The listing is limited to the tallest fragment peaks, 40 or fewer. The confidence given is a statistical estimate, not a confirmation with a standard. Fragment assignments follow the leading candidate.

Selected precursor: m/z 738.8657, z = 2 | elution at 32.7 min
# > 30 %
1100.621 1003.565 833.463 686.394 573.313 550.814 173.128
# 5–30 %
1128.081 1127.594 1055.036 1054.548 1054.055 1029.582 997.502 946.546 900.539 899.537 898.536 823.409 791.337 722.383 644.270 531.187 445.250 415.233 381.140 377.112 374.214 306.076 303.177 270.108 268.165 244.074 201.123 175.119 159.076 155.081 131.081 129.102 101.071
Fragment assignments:
y1 +R 175.119
y2 +Q 303.177
y3 +A 374.214
y4 +A 445.250
y5 +Q 573.313
y6 +L 686.394
y7 +F 833.463
y8 +L 946.546
y9 +G 1003.565
y10 +P 1100.621
y10^2+ 550.814
b2 +AS 159.076
b4 +CD 377.112
b6 +PG 531.187
b7 +L 644.270
b8 +F 791.337
b3-18 244.074
a2 131.081
internal PG 155.081
internal PGL 268.165
internal DPG 270.108
internal SCD 306.076
internal PGLF 415.233
immonium Q 101.071
First choice: ASCDPGLFLQAAQR (0.99)
Modifications: none; Formula: C63H101N19O20S; Theoretical neutral mass: 1475.7191 Da; Bond coverage: 11 of 13; Protein's organism: Akkermansia muciniphila; Precursor neutral mass: 1475.717 Da

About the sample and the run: Organism of origin: Akkermansia muciniphila ATCC BAA-835. Proteins were cut into peptides with trypsin. MS/MS on Orbitrap Exploris 480, fragmentation by HCD.